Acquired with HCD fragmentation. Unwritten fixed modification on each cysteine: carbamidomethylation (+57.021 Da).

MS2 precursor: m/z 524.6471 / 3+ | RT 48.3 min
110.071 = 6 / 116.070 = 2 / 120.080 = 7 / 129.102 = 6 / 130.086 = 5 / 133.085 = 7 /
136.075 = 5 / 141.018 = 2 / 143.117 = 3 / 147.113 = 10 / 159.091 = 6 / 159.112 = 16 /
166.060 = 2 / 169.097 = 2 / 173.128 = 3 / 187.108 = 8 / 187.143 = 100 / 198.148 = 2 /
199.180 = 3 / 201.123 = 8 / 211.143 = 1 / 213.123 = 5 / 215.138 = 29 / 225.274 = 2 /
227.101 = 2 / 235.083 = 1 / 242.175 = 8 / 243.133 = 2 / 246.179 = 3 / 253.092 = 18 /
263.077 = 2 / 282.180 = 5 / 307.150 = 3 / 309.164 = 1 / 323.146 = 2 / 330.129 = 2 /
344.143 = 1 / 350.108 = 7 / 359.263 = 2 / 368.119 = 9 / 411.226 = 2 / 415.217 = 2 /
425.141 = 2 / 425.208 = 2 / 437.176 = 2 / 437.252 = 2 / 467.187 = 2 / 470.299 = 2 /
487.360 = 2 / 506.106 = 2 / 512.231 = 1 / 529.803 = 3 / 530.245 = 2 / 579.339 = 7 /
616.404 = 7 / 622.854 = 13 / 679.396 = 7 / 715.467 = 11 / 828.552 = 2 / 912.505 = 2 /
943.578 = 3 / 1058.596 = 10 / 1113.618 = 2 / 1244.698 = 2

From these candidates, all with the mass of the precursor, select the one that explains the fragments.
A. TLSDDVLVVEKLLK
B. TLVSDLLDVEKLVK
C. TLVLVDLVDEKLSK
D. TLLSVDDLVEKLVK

Option: D; peptide: TLLSVDDLVEKLVK.

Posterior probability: 99%
Peak assignments: y1-H2O = 129.10; y1-NH3 = 130.09; y1 = 147.11; int. SV-CO = 159.11; int. SV-H2O = 169.10; int. LS-CO = 173.13; int. SV = 187.11; a2 = 187.14; int. LS = 201.12; b2 = 215.14; y2 = 246.18; int. VDD = 330.13; int. DDL = 344.14; y3 = 359.26; int. LSVD = 415.22; y4 = 487.36; y9²⁺ = 529.80; y10²⁺ = 579.34; y5 = 616.40; y11²⁺ = 622.85; y12²⁺ = 679.40; y6 = 715.47; y7 = 828.55; y8 = 943.58; y9 = 1058.60; y11 = 1244.70